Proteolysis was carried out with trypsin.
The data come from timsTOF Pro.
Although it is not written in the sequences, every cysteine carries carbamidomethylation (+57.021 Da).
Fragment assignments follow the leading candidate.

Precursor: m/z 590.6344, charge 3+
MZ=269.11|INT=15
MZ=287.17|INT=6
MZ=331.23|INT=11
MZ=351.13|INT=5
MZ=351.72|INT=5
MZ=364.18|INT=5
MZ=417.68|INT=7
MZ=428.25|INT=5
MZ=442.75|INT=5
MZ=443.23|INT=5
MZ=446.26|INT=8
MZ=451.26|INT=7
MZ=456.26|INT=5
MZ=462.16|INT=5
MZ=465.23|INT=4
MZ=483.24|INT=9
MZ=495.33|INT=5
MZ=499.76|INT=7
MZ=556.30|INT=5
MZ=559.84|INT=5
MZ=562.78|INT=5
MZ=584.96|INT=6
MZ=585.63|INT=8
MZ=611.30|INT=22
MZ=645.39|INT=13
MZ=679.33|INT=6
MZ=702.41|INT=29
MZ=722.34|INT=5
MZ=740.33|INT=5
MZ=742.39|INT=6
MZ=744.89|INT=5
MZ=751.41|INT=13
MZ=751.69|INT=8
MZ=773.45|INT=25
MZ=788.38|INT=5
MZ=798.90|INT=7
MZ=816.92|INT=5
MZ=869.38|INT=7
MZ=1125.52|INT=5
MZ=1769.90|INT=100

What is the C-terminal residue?
It is lysine (K).

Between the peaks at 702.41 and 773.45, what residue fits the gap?
The two peaks differ by 71.04; this matches alanine (A), residue mass 71.04.

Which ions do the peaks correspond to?
269.11 [b2], 331.23 [y3], 351.72 [y7++], 364.18 [b3-H2O], 428.25 [y4-H2O], 442.75 [y9-NH3++], 446.26 [y4], 451.26 [y9++], 465.23 [b4-H2O], 483.24 [b4], 584.96 [precursor-NH3+++], 611.30 [b5], 645.39 [y6], 702.41 [y7], 722.34 [b6-H2O], 740.33 [b6], 742.39 [y14-H2O++], 773.45 [y8], 816.92 [y15++], 869.38 [b7], 1769.90 [precursor]

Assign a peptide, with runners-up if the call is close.
- HMLTQEEQAGAKDALK, almost certain

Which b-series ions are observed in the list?
b2, b4, b5, b6 and b7.

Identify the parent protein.
Zinc metallopeptidase (BKM63_04145, A0A1J7CUV5), residues 183 to 198; it is shared, with other genes numbering 1.

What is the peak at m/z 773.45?
m/z 773.45 is labelled y8, which refers to the last 8 residues (AGAKDALK), charge 1+.

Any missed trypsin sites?
Missed cleavages: 1; C-terminal to K12.